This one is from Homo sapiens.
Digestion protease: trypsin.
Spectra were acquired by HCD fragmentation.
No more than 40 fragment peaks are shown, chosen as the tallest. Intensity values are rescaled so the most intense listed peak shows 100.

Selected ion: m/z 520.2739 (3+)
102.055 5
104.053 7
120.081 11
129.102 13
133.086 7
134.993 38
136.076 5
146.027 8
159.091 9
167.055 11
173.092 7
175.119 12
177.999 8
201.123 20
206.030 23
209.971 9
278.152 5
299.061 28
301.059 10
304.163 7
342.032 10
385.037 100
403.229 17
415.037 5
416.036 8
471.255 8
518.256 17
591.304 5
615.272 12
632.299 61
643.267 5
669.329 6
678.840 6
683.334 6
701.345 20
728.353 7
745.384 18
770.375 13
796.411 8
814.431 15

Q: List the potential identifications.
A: DNKITELLNDVER, 99%

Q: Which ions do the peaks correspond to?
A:
| m/z | ion |
|---|---|
| 175.12 | y1 |
| 304.16 | y2 |
| 403.23 | y3 |
| 518.26 | y4 |
| 632.30 | y5 |
| 745.38 | y6 |
| 471.26 | b4 |
| 701.35 | b6 |
| 814.43 | b7 |
| 615.27 | y5-NH3 |
| 728.35 | y6-NH3 |
| 683.33 | b6-H2O |
| 796.41 | b7-H2O |
| 102.06 | immonium E |

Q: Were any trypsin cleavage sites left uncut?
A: 1, after K3.

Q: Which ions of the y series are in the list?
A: y1, y2, y3, y4, y5 and y6.

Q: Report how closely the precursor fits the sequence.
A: Referenced to the computed m/z of 520.2739, the error is 0.0 ppm.